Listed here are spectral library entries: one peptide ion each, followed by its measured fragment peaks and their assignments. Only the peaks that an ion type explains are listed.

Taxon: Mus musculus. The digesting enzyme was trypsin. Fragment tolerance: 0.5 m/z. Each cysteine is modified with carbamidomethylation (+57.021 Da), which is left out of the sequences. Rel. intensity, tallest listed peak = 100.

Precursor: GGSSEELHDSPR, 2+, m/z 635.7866
175.2	23	y1
202.1	13	b3
271.2	15	b4-H2O
272.2	16	y2
359.2	70	y3
474.1	60	y4
475.1	18	y4 iso1
491.9	17	y8 2+
529.2	12	b6-H2O
535.4	16	y9 2+
607.5	17	y11 2+
611.3	100	y5
612.3	21	y5 iso1
724.4	58	y6
725.3	14	y6 iso1
853.5	58	y7
854.5	15	y7 iso1
912.4	13	b9
982.5	38	y8
983.6	27	y8 iso1
1069.5	12	y9
Posterior probability: 0.99

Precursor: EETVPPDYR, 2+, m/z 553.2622
136.1	29	immonium Y
175.2	41	y1
241.1	20	b2-H2O
259.1	23	b2
324.3	50	y5 2+
338.2	59	y2
342.1	36	b3-H2O
424.2	15	y7 2+
453.3	17	y3
544.3	25	precursor-H2O 2+
550.4	20	y4
647.3	100	y5
648.4	33	y5 iso1
847.5	24	y7
Posterior probability: 0.99

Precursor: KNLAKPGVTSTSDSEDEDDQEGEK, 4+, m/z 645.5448
333.2	45	y3
427.4	19	b4
462.3	28	y4
555.4	40	b5
590.3	27	y5
593.0	27	b12 2+
634.5	100	b6-H2O
650.6	62	b13 2+
685.0	30	b14-H2O 2+
694.2	34	b14 2+
705.4	30	y6
820.4	64	y7
821.4	34	y7 iso1
949.5	26	y8
1064.5	45	y9
1065.4	25	y9 iso1
Posterior probability: 0.99